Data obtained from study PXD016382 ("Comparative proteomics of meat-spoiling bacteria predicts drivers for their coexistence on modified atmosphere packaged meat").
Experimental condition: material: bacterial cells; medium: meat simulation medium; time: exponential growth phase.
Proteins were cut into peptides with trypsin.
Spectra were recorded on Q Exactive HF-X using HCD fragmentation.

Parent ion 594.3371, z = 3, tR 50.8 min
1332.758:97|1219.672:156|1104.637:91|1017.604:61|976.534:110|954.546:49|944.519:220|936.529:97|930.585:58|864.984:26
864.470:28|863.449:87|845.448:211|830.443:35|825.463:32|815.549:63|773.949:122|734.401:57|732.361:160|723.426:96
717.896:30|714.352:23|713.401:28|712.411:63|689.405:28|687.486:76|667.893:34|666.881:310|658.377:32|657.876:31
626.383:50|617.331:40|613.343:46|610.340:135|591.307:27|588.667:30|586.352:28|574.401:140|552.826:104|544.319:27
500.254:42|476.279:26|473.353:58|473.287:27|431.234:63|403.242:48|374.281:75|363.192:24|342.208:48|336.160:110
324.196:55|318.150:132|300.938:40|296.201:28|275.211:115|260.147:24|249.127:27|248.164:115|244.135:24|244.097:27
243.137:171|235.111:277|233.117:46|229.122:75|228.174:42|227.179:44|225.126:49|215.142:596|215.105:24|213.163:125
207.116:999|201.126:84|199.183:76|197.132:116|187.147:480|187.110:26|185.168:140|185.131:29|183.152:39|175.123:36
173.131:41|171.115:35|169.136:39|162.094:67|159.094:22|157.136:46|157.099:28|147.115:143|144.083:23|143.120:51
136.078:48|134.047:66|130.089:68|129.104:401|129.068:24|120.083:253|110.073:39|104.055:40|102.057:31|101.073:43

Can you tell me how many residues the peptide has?
A total of 16 residues.

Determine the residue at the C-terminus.
Lysine, K.

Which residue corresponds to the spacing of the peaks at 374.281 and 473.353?
A residue mass of 99.068, that of valine (V), matches the observed gap of 99.072.

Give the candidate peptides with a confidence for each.
SFTILDSSDQLTVVKK
Probability correct: 0.99

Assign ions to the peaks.
147.12: y(1)
275.21: y(2)
374.28: y(3)
473.35: y(4)
574.40: y(5)
687.49: y(6)
815.55: y(7)
1017.60: y(9)
1104.64: y(10)
552.83: y(10)²⁺
1219.67: y(11)
610.34: y(11)²⁺
1332.76: y(12)
666.88: y(12)²⁺
723.43: y(13)²⁺
773.95: y(14)²⁺
235.11: b(2)
336.16: b(3)
129.10: y(1)-H2O
130.09: y(1)-NH3
657.88: y(12)-H2O²⁺
318.15: b(3)-H2O
431.23: b(4)-H2O
544.32: b(5)-H2O
207.12: a(2)
588.67: prec-NH3³⁺
173.13: TV-CO internal
187.15: TI-CO internal
197.13: TI-H2O internal
199.18: IL-CO internal
201.13: TV internal
215.14: TI internal
227.18: IL internal
228.17: VK internal
229.12: LD internal
244.10: DQ internal
249.13: FT internal
342.21: ILD internal
101.07: imm. Q
120.08: imm. F
658.38: y(12)-H2O²⁺ 13C
Probable second peptide in the scan: VLIENFGIQR (2+, m/z 594.85): y(1) 175.12, b(2) 213.16, y(4) 473.29, y(6) 734.40, y(7) 863.45, y(8) 976.53